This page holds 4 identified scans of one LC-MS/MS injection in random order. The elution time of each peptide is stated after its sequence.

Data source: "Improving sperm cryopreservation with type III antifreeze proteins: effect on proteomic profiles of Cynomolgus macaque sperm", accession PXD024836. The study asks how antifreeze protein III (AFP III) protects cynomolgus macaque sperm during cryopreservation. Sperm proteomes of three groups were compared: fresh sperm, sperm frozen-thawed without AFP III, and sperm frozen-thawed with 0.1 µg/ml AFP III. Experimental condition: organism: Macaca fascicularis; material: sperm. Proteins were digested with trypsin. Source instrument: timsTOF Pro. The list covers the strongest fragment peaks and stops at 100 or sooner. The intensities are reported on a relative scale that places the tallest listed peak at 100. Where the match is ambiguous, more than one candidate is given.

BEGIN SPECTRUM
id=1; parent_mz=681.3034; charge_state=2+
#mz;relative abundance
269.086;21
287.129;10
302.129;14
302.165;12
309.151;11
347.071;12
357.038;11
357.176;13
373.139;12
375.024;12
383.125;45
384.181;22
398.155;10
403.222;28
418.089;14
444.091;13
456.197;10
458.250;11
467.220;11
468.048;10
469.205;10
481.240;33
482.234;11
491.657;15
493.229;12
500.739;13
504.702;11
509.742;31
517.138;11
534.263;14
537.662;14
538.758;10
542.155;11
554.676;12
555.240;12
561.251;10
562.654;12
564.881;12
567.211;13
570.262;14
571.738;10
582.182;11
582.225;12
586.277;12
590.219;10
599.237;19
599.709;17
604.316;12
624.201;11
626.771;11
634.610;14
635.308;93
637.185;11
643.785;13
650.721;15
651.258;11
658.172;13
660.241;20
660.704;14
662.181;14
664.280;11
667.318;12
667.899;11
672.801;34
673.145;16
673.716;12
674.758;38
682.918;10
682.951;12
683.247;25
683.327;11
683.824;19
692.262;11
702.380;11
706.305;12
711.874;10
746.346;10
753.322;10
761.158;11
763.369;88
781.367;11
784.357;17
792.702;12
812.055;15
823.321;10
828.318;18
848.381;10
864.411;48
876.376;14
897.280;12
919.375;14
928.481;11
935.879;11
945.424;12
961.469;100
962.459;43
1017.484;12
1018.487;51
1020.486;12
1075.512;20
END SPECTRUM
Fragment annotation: 403.222 -> y3 +LDR; 534.263 -> y4 +M; 635.308 -> y5 +T; 763.369 -> y6 +Q; 864.411 -> y7 +T; 961.469 -> y8 +P; 481.240 -> y8^2; 1018.487 -> y9 +G; 509.742 -> y9^2; 1075.512 -> y10 +G; 599.237 -> b8; 746.346 -> y6-NH3; 500.739 -> y9-H2O^2; 586.277 -> y12-H2O^2; 643.785 -> y13-H2O^2; 269.086 -> b4-H2O; 383.125 -> b6-H2O; 672.801 -> p-NH3^2; 384.181 -> int. GPTQ
Call: GDGGGGPTQTMLDR (99%)
Eluted at 17.3 min

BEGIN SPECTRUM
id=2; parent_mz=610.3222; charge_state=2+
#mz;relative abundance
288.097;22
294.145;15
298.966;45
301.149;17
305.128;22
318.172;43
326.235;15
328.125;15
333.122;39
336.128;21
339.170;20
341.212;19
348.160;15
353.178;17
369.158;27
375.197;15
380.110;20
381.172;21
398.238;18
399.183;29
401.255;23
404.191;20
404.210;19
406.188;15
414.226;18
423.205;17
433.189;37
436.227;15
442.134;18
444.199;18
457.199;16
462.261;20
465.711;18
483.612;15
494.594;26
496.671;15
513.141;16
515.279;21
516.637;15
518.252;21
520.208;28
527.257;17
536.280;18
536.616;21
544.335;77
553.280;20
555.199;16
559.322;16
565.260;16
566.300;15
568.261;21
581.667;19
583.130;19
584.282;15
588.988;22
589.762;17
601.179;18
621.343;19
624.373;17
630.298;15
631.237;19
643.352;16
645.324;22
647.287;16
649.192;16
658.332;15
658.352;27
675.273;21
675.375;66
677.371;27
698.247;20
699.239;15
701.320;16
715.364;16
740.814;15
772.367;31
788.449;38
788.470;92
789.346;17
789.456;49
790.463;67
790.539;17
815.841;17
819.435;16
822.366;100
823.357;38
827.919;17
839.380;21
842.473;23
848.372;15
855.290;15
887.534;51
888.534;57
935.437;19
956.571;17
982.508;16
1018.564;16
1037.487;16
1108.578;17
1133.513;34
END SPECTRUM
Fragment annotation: 318.172 -> y3 +GNK; 544.335 -> y5 +LI; 675.375 -> y6 +M; 788.470 -> y7 +I; 887.534 -> y8 +V; 1018.564 -> y9 +M; 333.122 -> b3 +SNM; 301.149 -> y3-NH3; 414.226 -> y4-NH3; 658.352 -> y6-NH3; 527.257 -> b5-H2O; 772.367 -> b7-NH3; 305.128 -> a3; 888.534 -> y8 13C
Call: SNMVIMLIGNK (99%)
Eluted at 51.4 min

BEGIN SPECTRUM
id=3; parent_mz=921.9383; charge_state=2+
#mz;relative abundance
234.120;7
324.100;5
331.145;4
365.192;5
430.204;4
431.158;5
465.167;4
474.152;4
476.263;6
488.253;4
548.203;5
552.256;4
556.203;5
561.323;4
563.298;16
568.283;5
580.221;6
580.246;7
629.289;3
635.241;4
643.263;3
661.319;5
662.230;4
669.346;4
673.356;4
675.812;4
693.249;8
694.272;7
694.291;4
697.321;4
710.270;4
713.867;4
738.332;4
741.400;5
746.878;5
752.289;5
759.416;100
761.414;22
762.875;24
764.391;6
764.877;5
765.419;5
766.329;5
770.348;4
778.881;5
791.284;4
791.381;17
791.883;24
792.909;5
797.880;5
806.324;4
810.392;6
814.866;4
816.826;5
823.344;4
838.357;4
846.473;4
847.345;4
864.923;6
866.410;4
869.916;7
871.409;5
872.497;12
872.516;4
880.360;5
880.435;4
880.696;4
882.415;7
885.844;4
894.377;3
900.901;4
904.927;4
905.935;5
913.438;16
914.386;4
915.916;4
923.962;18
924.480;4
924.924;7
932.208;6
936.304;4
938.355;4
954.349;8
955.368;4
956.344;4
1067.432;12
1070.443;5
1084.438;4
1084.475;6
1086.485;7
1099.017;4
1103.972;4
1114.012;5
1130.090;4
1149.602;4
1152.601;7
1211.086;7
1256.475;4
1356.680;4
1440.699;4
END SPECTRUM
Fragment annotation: 476.263 -> y4; 563.298 -> y5 +S; 759.416 -> y7 +PV; 872.516 -> y8 +I; 1149.602 -> y10 +NY; 762.875 -> y13^2 +PYD; 791.381 -> y14^2 +G; 864.923 -> y15^2 +F; 694.291 -> b6; 1084.475 -> b9 +NYI; 741.400 -> y7-H2O; 791.284 -> b7-NH3; 954.349 -> b8-NH3; 1067.432 -> b9-NH3; 234.120 -> a2; 913.438 -> p-NH3^2; 556.203 -> int. YDNY; 766.329 -> int. PYDNYI; 791.883 -> y14^2 13C
Call: NFGPYDNYIPVSELSK (99%)
Eluted at 56.4 min

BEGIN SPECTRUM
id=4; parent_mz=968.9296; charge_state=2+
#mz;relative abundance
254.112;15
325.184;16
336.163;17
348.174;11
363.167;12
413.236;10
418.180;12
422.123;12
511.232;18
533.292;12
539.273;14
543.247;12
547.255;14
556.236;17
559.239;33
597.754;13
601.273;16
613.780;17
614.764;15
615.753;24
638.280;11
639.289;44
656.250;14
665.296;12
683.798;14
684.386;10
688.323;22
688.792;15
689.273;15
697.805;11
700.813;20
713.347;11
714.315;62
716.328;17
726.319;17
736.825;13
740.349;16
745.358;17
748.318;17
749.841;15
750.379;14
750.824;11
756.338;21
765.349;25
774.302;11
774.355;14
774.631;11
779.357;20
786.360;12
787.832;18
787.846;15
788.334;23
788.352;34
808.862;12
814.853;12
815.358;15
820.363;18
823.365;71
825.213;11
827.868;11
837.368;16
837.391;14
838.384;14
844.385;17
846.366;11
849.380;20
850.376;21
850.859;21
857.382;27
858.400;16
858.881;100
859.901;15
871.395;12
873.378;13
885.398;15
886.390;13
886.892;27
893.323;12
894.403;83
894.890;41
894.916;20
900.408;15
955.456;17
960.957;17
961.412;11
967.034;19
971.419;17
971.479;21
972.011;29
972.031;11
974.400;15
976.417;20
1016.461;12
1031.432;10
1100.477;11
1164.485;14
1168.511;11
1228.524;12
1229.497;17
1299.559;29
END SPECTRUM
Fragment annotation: 363.167 -> y4; 638.280 -> y6 +QF; 837.391 -> y9 +GAA; 336.163 -> b3 +TPH; 756.338 -> b6 +C[Carbamidomethyl]FL; 857.382 -> b7 +T; 1100.477 -> b9 +DQ; 1228.524 -> b11 +GA; 614.764 -> b11^2; 1299.559 -> b12 +A; 714.315 -> b13^2 +Q; 787.846 -> b14^2 +F; 823.365 -> b15^2 +A; 858.881 -> b16^2 +A; 894.403 -> b17^2 +A; 820.363 -> y9-NH3; 1164.485 -> y12-NH3; 814.853 -> b15-NH3^2; 850.376 -> b16-NH3^2; 885.398 -> b17-H2O^2; 815.358 -> b15-NH3^2 13C
Call: TPHC[Carbamidomethyl]FLTDQGAAQFAAAM (99%)
Eluted at 54.4 min